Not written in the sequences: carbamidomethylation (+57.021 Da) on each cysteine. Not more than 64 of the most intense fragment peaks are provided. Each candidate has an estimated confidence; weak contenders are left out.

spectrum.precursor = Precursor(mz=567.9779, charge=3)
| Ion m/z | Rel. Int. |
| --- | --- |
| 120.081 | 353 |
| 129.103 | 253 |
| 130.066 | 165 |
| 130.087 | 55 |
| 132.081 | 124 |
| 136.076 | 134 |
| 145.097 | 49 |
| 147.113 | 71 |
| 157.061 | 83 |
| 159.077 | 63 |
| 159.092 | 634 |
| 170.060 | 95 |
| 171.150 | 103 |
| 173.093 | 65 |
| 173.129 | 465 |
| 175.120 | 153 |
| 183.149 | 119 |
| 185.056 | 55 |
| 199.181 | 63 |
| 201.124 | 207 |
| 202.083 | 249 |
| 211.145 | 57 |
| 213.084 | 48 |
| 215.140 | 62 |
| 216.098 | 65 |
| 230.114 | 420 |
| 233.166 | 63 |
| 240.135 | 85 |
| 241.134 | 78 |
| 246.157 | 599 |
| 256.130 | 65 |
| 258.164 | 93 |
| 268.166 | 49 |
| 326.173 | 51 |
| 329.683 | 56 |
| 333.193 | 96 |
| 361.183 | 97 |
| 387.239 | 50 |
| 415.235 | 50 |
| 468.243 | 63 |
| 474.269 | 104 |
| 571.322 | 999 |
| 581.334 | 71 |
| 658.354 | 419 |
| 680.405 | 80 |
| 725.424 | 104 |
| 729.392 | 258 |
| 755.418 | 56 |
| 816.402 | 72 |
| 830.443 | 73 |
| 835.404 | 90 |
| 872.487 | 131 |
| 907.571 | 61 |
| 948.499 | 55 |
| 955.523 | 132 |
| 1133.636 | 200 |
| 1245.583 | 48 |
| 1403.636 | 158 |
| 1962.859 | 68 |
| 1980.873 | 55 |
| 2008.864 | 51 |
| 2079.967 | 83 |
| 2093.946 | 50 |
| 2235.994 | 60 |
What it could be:
1) SLEKPIGFTASPLDAR (99%)
Mods: none; Calculated monoisotopic mass: 1700.9097 Da; Mass error: +1.3 ppm; Matched intensity: 51%; Protein: 5'-nucleotidase (SMACR_07294, A0A8S8ZNS7); Taxon: Sordaria macrospora; Residues whose order the peaks leave open: S1-L2, E3-G7
Ions assigned:
120.081	immonium F
145.097	TA-CO internal
159.077	AS internal
173.093	TA internal
173.129	a2
175.120	y1
183.149	PI-CO internal
201.124	b2
211.145	PI internal
246.157	y2
256.130	ASP internal
268.166	PIG internal
326.173	PLD internal
329.683	y6++
361.183	y3
415.235	PIGF internal
474.269	y4
571.322	y5
658.354	y6
725.424	b7
729.392	y7
830.443	y8
872.487	b8
955.523	b9-H2O

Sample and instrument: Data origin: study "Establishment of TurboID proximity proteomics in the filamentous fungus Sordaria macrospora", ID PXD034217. Species of origin: Sordaria macrospora. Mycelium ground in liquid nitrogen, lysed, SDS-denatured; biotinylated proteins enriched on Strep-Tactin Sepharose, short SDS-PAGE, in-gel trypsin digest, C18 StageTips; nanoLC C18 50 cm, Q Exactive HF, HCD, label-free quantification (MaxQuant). The proteins were cleaved with trypsin. Source instrument: Q Exactive HF. The software merged each recognised isotope cluster into one peak at charge 1.